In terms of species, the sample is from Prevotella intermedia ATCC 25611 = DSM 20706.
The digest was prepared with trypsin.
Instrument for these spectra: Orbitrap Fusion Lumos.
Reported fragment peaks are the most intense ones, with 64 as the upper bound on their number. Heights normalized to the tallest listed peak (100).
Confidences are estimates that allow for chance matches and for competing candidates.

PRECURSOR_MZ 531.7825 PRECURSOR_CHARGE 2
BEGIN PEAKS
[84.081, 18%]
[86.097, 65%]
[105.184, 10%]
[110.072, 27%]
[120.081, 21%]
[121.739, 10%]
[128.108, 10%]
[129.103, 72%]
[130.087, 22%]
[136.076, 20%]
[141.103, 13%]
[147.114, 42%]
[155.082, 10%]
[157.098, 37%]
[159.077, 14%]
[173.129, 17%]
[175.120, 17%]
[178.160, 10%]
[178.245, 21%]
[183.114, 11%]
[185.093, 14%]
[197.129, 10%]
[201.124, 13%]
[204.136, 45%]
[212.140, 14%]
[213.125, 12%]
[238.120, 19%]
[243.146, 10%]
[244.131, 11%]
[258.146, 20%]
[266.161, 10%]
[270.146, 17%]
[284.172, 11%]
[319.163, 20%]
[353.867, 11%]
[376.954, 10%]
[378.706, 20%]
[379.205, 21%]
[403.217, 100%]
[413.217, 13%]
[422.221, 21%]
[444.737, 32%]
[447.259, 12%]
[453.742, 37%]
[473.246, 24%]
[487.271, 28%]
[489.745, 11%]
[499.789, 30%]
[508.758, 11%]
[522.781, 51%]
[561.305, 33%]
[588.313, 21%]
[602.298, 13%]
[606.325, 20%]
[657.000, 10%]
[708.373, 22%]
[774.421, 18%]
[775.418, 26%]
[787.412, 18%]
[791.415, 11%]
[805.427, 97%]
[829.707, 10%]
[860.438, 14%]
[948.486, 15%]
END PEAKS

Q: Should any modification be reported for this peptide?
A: Yes. Present: deamidation on N8.

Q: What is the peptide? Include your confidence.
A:
1) VGTPFNKN[Deamidated]GK 0.99

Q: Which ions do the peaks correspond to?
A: imm K-NH3 (84.081), imm F (120.081), a2 (129.103), y1-NH3 (130.087), y1 (147.114), b2 (157.098), int(GT) (159.077), y2 (204.136), int(NK) (243.146), int(KN[Deamidated]) (244.131), b3 (258.146), y3 (319.163), y7²⁺ (403.217), y8-H2O²⁺ (444.737), y4 (447.259), y8²⁺ (453.742), y9-H2O²⁺ (473.246), int(PFNK) (487.271), p-H2O²⁺ (522.781), y5 (561.305), int(PFNKN[Deamidated]) (602.298), y6 (708.373), y7 (805.427)